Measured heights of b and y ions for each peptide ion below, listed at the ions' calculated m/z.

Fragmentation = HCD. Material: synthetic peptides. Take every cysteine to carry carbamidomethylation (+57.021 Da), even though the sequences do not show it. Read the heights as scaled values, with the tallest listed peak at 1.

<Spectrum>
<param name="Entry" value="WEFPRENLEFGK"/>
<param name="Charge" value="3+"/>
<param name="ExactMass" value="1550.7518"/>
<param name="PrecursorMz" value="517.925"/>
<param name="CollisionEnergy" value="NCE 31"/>
<mz>147.113 204.134 316.129 351.203 480.245 496.762 545.288 618.822 683.344 703.330 707.372 836.415 1072.521 1089.569 1201.564</mz>
<RelativeIntensity>0.11 0.23 0.12 0.26 0.05 0.02 0.47 0.90 1.00 0.02 0.01 0.01 0.02 0.04 0.02</RelativeIntensity>
<assignment>"y1+" "y2+" "b2+" "y3+" "y4+" "y8++" "y9++" "y10++" "y11++" "b11++" "y6+" "y7+" "b8+" "y9+" "b9+"</assignment>
</Spectrum>

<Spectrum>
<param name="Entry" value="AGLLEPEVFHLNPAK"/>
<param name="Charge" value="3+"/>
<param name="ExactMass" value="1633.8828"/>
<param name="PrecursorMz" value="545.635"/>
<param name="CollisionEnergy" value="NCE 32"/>
<mz>129.066 147.113 218.150 242.150 315.203 340.198 355.234 413.732 429.246 463.266 484.277 527.788 542.330 576.314 640.835 679.389 697.377 826.457 925.525 1054.568 1151.621</mz>
<RelativeIntensity>0.03 0.08 0.02 0.23 0.14 0.02 0.03 0.02 0.07 0.05 0.02 0.04 0.06 1.00 0.07 0.13 0.08 0.15 0.09 0.03 0.15</RelativeIntensity>
<assignment>"b2+" "y1+" "y2+" "b3+" "y3+" "y6++" "b4+" "y7++" "y4+" "y8++" "b5+" "y9++" "y5+" "y10++" "y11++" "y6+" "y12++" "y7+" "y8+" "y9+" "y10+"</assignment>
</Spectrum>

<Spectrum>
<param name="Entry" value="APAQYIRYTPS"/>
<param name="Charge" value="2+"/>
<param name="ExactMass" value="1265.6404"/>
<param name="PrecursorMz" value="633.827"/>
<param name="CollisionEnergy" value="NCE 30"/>
<mz>169.097 203.103 240.134 304.150 368.193 400.724 482.256 531.256 532.780 598.309 623.315 736.399 800.441 899.462 1027.521 1064.552 1098.558</mz>
<RelativeIntensity>0.40 1.00 0.21 0.08 0.12 0.05 0.10 0.05 0.20 0.27 0.15 0.22 0.07 0.41 0.27 0.49 0.46</RelativeIntensity>
<assignment>"b2+" "y2+" "b3+" "y3+" "b4+" "b7++" "b8++" "b5+" "b9++" "y10++" "y5+" "y6+" "b7+" "y7+" "y8+" "b9+" "y9+"</assignment>
</Spectrum>

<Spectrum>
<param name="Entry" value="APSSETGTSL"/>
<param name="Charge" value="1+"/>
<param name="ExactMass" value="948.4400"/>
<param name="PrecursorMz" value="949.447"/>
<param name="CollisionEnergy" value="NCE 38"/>
<mz>132.102 169.097 219.134 256.129 320.182 343.161 472.204 478.251 573.251 630.273 731.321 818.353 878.410</mz>
<RelativeIntensity>0.05 1.00 0.39 0.59 0.07 0.41 0.34 0.07 0.12 0.09 0.03 0.02 0.03</RelativeIntensity>
<assignment>"y1+" "b2+" "y2+" "b3+" "y3+" "b4+" "b5+" "y5+" "b6+" "b7+" "b8+" "b9+" "y9+"</assignment>
</Spectrum>

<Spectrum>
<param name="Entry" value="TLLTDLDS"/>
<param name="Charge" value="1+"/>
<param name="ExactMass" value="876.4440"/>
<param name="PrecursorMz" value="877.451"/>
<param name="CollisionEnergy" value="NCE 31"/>
<mz>215.139 221.077 328.223 334.161 429.271 544.298</mz>
<RelativeIntensity>1.00 0.11 0.40 0.08 0.14 0.23</RelativeIntensity>
<assignment>"b2+" "y2+" "b3+" "y3+" "b4+" "b5+"</assignment>
</Spectrum>

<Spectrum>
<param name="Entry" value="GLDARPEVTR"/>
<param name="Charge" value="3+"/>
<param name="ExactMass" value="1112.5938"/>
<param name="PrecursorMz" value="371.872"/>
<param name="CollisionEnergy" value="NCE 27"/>
<mz>171.113 175.119 301.169 375.235 379.219 414.738 472.251 601.330</mz>
<RelativeIntensity>0.06 0.03 0.02 0.02 0.02 0.45 1.00 0.08</RelativeIntensity>
<assignment>"b2+" "y1+" "y5++" "y3+" "y6++" "y7++" "y8++" "y5+"</assignment>
</Spectrum>

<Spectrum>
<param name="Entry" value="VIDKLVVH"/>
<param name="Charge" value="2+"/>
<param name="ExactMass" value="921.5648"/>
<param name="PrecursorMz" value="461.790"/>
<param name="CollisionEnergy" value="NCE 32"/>
<mz>156.077 213.160 255.145 298.200 328.187 354.214 355.713 412.255 456.282 467.298 569.366 595.393 668.434 710.420 767.503 823.504</mz>
<RelativeIntensity>1.00 0.23 0.40 0.09 0.07 0.21 0.15 0.31 0.31 0.24 0.18 0.21 0.20 0.79 0.06 0.19</RelativeIntensity>
<assignment>"y1+" "b2+" "y2+" "y5++" "b3+" "y3+" "y6++" "y7++" "b4+" "y4+" "b5+" "y5+" "b6+" "y6+" "b7+" "y7+"</assignment>
</Spectrum>

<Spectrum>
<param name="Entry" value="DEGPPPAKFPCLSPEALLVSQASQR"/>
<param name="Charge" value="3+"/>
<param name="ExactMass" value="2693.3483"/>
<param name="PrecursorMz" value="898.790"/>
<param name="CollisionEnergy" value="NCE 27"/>
<mz>175.119 245.077 302.098 303.178 390.210 399.151 461.247 496.204 589.305 598.774 649.857 655.316 664.294 676.337 693.373 698.832 775.406 792.389 811.880 847.398 878.457 888.490 903.940 939.457 951.991 960.482 1001.574 1010.016 1053.532 1072.611 1100.083 1148.609 1153.080 1196.541 1197.136 1201.654 1298.706 1309.625 1385.738 1396.657 1693.789</mz>
<RelativeIntensity>0.10 0.04 0.05 0.09 0.21 0.09 0.22 0.05 0.28 0.03 0.35 0.06 0.04 0.97 0.03 0.18 1.00 0.05 0.09 0.34 0.05 0.61 0.32 0.16 0.05 0.12 0.26 0.05 0.02 0.18 0.03 0.09 0.02 0.06 0.02 0.07 0.48 0.13 0.11 0.38 0.02</RelativeIntensity>
<assignment>"y1+" "b2+" "b3+" "y2+" "y3+" "b4+" "y4+" "b5+" "y5+" "b11++" "y12++" "b12++" "b7+" "y6+" "y13++" "b13++" "y7+" "b8+" "b15++" "b16++" "y16++" "y8+" "b17++" "b9+" "y17++" "b18++" "y9+" "b19++" "b20++" "y10+" "y20++" "y21++" "b22++" "b11+" "y22++" "y11+" "y12+" "b12+" "y13+" "b13+" "b16+"</assignment>
</Spectrum>